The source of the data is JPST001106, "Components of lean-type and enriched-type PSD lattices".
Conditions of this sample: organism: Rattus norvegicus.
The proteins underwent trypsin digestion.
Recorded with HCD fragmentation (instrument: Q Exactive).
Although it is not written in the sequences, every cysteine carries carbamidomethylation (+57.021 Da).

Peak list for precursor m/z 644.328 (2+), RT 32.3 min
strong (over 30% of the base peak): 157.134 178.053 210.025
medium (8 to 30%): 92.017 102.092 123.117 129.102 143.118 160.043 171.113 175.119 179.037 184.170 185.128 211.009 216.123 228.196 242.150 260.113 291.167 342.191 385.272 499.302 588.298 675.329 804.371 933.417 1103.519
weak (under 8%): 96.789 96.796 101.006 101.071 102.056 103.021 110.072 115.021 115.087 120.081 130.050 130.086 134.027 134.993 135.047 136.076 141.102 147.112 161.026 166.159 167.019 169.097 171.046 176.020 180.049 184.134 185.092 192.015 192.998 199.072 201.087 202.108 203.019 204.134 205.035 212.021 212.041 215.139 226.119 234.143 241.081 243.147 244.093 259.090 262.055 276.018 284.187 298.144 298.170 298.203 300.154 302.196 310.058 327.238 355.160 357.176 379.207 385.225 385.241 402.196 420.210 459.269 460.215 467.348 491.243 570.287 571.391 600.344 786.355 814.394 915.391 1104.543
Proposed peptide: ALGLEESPAEGSK
Confidence: 0.99
Modified residues: none
Molecular formula: C54H90N14O22
Calculated mass: 1286.6354 Da
Intensity explained: 29%
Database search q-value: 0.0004
Measured neutral mass: 1286.641 Da
Assigned peaks: immonium E 102.056 | y_1-H2O+ 129.102 | y_1-NH3+ 130.086 | y_1+ 147.112 | a_2+ 157.134 | b_2+ 185.128 | y_2+ 234.143 | b_3+ 242.150 | y_3+ 291.167 | int. GLE 300.154 | int. PAEG 355.160 | y_4-H2O+ 402.196 | y_4+ 420.210 | y_5+ 491.243 | y_6-H2O+ 570.287 | y_6+ 588.298 | y_7+ 675.329 | y_8-H2O+ 786.355 | y_8+ 804.371 | y_9+ 933.417 | y_11+ 1103.519